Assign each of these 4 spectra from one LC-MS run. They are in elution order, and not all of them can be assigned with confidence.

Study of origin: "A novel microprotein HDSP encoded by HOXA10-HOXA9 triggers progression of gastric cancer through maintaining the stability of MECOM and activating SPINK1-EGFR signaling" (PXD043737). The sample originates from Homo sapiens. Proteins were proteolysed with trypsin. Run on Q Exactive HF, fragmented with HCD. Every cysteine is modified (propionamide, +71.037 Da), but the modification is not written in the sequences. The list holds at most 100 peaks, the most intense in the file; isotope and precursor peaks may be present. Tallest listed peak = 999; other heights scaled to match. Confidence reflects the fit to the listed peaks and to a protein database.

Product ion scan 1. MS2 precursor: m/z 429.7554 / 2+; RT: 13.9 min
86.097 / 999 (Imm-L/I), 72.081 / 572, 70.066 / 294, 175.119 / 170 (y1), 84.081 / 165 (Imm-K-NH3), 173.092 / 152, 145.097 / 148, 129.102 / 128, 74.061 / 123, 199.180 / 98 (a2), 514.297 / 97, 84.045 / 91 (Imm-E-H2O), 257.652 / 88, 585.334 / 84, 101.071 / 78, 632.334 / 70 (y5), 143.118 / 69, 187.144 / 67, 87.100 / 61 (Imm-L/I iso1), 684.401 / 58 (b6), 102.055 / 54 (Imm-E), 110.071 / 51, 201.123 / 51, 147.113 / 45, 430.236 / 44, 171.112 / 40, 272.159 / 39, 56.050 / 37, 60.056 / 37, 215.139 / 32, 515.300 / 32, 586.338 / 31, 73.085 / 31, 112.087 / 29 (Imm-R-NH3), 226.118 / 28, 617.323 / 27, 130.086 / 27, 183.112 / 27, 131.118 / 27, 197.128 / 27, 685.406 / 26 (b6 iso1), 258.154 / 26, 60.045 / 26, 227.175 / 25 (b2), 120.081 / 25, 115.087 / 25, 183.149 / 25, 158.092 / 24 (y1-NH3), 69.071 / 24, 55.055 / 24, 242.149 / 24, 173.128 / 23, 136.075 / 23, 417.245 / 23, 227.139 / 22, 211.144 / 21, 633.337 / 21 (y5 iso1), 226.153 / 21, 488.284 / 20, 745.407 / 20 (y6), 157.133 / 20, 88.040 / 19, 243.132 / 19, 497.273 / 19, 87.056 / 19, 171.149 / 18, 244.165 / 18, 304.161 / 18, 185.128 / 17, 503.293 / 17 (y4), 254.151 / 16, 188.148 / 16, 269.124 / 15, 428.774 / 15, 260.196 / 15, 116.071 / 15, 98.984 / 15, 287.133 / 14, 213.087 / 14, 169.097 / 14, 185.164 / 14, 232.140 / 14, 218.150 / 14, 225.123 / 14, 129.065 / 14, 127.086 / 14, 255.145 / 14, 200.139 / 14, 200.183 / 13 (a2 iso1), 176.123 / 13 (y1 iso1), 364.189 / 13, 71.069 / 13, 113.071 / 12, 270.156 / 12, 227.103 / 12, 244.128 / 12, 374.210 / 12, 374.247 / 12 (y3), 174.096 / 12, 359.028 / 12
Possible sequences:
* ILEEKAR (40%)
* IIEEKAR (40%)
* LLSQLER (10%)

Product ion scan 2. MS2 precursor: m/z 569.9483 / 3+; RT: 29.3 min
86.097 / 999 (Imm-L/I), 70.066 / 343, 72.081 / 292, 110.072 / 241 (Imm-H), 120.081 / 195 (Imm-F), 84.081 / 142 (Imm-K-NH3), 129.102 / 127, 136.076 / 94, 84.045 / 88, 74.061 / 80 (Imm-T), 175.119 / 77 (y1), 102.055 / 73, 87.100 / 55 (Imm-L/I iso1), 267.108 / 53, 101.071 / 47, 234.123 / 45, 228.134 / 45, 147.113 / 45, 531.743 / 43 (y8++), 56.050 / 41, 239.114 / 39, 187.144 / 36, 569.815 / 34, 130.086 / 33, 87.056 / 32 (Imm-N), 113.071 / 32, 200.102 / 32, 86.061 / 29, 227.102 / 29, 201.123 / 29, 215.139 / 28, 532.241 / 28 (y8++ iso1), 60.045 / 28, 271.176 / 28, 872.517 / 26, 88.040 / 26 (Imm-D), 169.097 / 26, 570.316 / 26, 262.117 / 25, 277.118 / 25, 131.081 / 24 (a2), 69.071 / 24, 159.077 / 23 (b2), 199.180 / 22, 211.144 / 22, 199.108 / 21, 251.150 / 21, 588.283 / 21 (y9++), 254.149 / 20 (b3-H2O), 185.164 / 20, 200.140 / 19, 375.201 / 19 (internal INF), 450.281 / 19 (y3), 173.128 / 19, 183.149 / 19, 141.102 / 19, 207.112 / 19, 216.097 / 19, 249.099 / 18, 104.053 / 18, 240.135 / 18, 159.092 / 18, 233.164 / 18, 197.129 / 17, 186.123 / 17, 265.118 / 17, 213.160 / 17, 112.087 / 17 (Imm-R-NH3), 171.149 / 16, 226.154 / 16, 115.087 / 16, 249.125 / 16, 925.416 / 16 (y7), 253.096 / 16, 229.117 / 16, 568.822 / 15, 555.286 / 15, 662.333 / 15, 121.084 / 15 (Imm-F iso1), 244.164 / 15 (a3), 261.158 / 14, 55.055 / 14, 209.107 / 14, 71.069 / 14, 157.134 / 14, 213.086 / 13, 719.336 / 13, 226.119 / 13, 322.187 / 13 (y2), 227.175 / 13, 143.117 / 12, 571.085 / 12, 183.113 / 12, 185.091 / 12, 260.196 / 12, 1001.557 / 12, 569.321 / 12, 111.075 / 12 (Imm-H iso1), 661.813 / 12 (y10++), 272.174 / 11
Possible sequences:
* GTINFLHADCDKFR (99%)
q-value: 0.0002 | From protein: Endoplasmic reticulum resident protein 44 (ERP44, Q9BS26) | Order not shown by the fragments: G1-T2, I3-N4, A8-D11

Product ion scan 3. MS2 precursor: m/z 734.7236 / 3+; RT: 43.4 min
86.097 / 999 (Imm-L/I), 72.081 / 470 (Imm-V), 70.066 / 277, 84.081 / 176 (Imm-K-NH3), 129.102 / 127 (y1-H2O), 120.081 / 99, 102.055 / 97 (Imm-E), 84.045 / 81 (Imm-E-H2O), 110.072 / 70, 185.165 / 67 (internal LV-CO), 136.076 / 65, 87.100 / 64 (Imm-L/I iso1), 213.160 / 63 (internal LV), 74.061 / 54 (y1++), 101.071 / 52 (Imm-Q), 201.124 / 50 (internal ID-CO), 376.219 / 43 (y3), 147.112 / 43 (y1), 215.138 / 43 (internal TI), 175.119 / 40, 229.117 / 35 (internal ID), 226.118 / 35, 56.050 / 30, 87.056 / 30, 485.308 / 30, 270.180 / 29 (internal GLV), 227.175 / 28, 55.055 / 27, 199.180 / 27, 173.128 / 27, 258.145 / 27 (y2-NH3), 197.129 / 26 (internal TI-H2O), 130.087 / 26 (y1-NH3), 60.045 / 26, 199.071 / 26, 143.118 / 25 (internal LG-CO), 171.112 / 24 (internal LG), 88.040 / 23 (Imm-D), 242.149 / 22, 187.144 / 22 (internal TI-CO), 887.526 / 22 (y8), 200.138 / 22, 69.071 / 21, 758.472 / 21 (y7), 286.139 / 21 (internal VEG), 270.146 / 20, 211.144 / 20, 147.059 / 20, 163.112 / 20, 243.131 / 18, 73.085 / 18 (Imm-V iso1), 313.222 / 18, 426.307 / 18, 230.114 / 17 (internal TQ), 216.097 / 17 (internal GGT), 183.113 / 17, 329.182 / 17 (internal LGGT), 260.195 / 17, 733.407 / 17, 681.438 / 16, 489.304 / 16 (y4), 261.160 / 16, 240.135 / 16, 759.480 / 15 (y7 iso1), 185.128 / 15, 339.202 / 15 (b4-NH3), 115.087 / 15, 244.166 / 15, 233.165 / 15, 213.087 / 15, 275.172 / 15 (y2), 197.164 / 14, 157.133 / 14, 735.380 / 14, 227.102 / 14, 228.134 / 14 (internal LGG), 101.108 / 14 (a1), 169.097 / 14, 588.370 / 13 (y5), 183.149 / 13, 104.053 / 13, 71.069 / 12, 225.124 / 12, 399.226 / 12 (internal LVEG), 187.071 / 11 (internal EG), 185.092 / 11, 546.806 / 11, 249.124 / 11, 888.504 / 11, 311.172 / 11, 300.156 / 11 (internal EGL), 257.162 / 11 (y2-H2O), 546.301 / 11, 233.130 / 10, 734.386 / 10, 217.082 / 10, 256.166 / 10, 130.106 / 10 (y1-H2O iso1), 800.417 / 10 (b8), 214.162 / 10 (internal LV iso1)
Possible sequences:
* KLGGTIDDCELVEGLVLTQK (90%)
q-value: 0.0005 | From protein: T-complex protein 1 subunit delta (CCT4, P50991) | Order not shown by the fragments: K1-D8, C9-V12, G14-L15

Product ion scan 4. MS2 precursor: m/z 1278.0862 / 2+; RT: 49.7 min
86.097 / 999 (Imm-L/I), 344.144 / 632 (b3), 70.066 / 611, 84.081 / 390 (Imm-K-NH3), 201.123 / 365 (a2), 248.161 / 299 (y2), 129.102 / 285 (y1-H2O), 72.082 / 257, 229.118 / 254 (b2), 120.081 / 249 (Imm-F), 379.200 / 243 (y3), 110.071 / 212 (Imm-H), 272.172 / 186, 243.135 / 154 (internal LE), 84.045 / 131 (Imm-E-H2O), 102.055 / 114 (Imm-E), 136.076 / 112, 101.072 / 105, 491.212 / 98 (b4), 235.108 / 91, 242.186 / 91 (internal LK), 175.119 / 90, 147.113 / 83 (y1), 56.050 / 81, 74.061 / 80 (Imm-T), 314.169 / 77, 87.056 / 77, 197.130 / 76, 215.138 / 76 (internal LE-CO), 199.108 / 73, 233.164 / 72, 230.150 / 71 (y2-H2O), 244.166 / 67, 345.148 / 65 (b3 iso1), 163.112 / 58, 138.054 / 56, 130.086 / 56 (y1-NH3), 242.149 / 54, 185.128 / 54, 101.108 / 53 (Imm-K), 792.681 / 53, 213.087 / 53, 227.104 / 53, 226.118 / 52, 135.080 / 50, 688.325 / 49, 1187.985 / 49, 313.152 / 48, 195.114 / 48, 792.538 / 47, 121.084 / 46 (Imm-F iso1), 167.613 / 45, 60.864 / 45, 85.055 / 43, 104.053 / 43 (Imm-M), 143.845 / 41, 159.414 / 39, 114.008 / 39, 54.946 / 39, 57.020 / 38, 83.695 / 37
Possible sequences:
* DIDFLKEEEHDCFLEEIMTK (90%)
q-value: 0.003 | From protein: Inosine-5'-monophosphate dehydrogenase 2 (IMPDH2, P12268) | Order not shown by the fragments: D1-I2, L5-I17